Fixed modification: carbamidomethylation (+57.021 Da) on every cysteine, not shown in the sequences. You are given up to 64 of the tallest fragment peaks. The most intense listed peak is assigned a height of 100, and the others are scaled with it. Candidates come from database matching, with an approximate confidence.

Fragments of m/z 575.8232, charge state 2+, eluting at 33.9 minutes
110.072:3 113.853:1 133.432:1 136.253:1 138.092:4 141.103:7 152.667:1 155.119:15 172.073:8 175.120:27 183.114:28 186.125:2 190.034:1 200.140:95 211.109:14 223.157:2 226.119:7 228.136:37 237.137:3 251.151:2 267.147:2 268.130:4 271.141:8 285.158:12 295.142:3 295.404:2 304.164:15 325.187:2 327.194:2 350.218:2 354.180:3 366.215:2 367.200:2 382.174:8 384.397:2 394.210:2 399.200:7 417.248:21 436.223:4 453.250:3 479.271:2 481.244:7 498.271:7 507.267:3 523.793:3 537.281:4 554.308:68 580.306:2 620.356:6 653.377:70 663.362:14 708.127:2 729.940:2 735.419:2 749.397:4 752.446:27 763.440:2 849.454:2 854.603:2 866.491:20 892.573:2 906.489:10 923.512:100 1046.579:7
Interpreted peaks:
- y1, 175.120
- y2, 304.164
- y3, 417.248
- y4, 554.308
- y5, 653.377
- y5²⁺, 327.194
- y6, 752.446
- y7, 866.491
- y8, 923.512
- b2, 228.136
- b3, 285.158
- b4, 399.200
- b5, 498.271
- y4-NH3, 537.281
- y6-NH3, 735.419
- y8-NH3, 906.489
- y8-H2O²⁺, 453.250
- b2-NH3, 211.109
- b3-H2O, 267.147
- b3-NH3, 268.130
- b4-NH3, 382.174
- b5-NH3, 481.244
- a2, 200.140
- int GN, 172.073
- int HI-CO, 223.157
- int VH, 237.137
- int HI, 251.151
- int GNV, 271.141
- imm(H), 110.072
Putative peptide: NLGNVVHIER - 0.99
Mods: none
Chemical formula: C49H83N17O15
Monoisotopic mass: 1149.6255 Da
Explained intensity: 80%
Bond coverage: 8 of 9
From protein: Ribosomal protein eL22-like (RPL22L1, Q6P5R6)
Residues: 50-59
Species: Homo sapiens
Measured neutral mass: 1149.632 Da

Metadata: The material is from Homo sapiens. Fragmentation = HCD.